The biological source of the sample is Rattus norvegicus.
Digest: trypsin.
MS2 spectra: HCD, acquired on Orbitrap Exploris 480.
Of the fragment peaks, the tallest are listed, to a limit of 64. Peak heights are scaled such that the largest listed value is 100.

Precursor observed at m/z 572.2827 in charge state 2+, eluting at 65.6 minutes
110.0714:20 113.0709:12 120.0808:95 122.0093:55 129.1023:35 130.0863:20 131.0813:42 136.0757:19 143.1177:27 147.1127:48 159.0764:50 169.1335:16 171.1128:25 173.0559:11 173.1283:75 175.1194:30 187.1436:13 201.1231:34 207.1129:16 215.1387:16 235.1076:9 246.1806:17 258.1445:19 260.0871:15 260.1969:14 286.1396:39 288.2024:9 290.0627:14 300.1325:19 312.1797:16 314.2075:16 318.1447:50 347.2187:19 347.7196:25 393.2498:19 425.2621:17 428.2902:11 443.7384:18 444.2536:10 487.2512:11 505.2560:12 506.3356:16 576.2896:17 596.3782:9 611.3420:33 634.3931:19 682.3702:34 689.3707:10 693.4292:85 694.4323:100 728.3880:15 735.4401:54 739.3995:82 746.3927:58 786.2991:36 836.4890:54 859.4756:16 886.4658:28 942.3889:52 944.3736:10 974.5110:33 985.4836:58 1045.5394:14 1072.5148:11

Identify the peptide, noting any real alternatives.
1. ASC[Methylthio]TTQLFVK 0.99

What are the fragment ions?
| m/z | ion |
|---|---|
| 120.0808 | immonium F |
| 129.1023 | y(1)-H2O |
| 130.0863 | y(1)-NH3 |
| 131.0813 | a(2) |
| 147.1127 | y(1) |
| 159.0764 | b(2) |
| 246.1806 | y(2) |
| 290.0627 | b(3)-H2O |
| 393.2498 | y(3) |
| 506.3356 | y(4) |
| 634.3931 | y(5) |
| 735.4401 | y(6) |
| 836.4890 | y(7) |
| 985.4836 | y(8) |
| 1072.5148 | y(9) |
Further peaks fit a co-eluting peptide: DGSFGAWLHR (2+), giving b(2) 173.0559, y(1) 175.1194, b(3) 260.0871, y(2) 312.1797, y(3) 425.2621, y(4) 611.3420, y(6) 739.3995, y(7) 886.4658